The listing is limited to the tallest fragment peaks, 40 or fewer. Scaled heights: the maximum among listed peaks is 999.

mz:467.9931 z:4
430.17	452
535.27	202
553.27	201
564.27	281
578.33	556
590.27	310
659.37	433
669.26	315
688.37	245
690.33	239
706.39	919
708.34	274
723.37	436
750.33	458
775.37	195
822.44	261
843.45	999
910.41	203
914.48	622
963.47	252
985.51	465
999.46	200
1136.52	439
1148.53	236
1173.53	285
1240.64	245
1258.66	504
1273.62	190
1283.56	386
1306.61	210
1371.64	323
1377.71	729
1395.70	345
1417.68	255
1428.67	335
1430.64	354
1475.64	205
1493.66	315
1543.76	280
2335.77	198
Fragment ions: 578.33 y5; 706.39 y6; 843.45 y7; 914.48 y8; 985.51 y9; 1258.66 y12; 1395.70 y13; 1240.64 y12-18; 1377.71 y13-18; 1273.62 b12-18
Proposed peptide: VQVM(ox)HSSVAAHQNFGLK
Assignment confidence: probable
PTMs: oxidation on M4
Chemical formula: C81H129N25O24S
Precursor error: +3.7 ppm
Explained intensity: 39%
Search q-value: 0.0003
Taxon: Mus musculus
Residues whose order the peaks leave open: V1-M4, S6-V8, N13-K17

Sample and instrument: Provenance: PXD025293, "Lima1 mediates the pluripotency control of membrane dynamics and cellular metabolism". Organism(s): Mus musculus. Conditions of this sample: treatment: proximity-dependent biotinylation of Lima1 interactors; extract: anti-biotin antibody enrichment of biotinylated peptides. Cleaved with trypsin. Recorded on timsTOF Pro. The software merged each recognised isotope cluster into one peak at charge 1.